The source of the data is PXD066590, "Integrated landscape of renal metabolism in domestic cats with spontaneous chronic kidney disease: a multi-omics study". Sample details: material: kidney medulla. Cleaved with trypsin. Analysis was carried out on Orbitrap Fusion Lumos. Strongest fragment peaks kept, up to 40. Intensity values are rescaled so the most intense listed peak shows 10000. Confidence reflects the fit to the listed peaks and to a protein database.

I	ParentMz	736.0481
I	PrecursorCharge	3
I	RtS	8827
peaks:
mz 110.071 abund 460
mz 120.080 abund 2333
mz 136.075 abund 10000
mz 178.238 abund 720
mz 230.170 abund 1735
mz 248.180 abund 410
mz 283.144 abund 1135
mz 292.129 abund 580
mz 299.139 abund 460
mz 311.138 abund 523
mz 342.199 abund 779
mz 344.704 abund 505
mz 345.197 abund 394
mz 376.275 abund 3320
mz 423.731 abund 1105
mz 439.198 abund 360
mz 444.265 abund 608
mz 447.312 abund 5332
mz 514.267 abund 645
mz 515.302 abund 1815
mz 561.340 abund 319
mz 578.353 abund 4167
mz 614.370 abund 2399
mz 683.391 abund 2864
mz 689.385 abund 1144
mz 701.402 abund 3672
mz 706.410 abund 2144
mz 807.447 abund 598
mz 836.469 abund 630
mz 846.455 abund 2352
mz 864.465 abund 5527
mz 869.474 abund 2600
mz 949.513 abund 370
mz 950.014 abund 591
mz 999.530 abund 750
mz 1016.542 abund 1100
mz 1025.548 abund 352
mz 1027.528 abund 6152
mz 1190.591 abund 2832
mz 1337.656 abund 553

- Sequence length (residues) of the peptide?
  Its length is 14 residues.

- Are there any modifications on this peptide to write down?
  Reportable modification: yes; a TMT 6/10/11-plex tag on the N-terminus and a TMT 6/10/11-plex tag on K14.

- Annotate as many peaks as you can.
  {"376.275": "y1", "447.312": "y2", "578.353": "y3", "706.410": "y4", "869.474": "y5", "1016.542": "y6", "345.197": "b1", "444.265": "b2", "515.302": "b3", "614.370": "b4", "701.402": "b5", "864.465": "b6", "1027.528": "b7", "1190.591": "b8", "1337.656": "b9", "689.385": "y4-NH3", "683.391": "b5-H2O", "846.455": "b6-H2O", "836.469": "a6", "999.530": "a7", "283.144": "internal-YF-CO", "292.129": "internal-YQ", "311.138": "internal-YF", "439.198": "internal-FYQ", "120.080": "Imm-F", "136.075": "Imm-Y", "230.170": "intact tag"}

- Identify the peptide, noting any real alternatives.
  [TMT6plex]-DVAVSYYYFYQMAK[TMT6plex], 99%

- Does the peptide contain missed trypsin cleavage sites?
  No missed sites.